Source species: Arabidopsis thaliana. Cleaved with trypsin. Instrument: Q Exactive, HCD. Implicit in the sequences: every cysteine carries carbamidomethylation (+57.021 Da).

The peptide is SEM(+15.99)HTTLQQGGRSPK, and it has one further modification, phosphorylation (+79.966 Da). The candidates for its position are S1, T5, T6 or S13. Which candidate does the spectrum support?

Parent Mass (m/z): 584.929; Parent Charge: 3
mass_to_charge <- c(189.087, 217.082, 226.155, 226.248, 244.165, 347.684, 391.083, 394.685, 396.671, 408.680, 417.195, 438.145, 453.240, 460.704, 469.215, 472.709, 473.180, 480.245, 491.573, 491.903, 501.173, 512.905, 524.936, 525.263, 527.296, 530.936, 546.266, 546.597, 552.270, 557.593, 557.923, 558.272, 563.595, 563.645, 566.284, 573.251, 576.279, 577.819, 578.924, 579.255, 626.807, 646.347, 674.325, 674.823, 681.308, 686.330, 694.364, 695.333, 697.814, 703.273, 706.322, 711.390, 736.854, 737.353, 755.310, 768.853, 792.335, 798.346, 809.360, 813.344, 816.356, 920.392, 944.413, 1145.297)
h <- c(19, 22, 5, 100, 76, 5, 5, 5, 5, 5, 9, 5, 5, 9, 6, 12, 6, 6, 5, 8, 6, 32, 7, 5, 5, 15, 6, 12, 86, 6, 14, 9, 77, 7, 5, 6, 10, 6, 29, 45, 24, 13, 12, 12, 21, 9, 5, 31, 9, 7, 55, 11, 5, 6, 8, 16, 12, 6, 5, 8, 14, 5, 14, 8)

Site assignment: S13 (SEM(+15.99)HTTLQQGGRS(+79.97)PK). Looking at y6 at 681.308, b7 at 816.356 and b8 at 944.413, the match is with S13, not with T6. Agreement with y6 at 681.308, b7 at 816.356 and b8 at 944.413 is found for S13 but not for T5. S13, not S1, is consistent with b2 at 217.082, y11 2+ at 626.807 and y12 2+ at 695.333.

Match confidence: 0.99
Peak annotations:
a2 189.087
b2 217.082
y2-H2O 226.155
y2 244.165
y7-NH3 2+ 396.671
b7 2+ 408.680
GGRS(+79.97) internal 438.145
y8-NH3 2+ 460.704
y8 2+ 469.215
b8 2+ 472.709
a4 473.180
b4 501.173
y13 3+ 512.905
y10-H3PO4 2+ 527.296
precursor-H3PO4 3+ 552.270
precursor-CH4SO 3+ 563.595
y10 2+ 576.279
y11-H3PO4 2+ 577.819
precursor-H2O 3+ 578.924
precursor-NH3 3+ 579.255
y11 2+ 626.807
y12-H3PO4 2+ 646.347
y6 681.308
y12-H2O 2+ 686.330
y12 2+ 695.333
b6 703.273
b13-H3PO4 2+ 706.322
y7-H3PO4 711.390
y13-CH4SO 2+ 736.854
y13-CH4SO 2+ M+1 737.353
b13 2+ 755.310
y13 2+ 768.853
y7-NH3 792.335
b7-H2O 798.346
y7 809.360
b7 816.356
y8-NH3 920.392
b8 944.413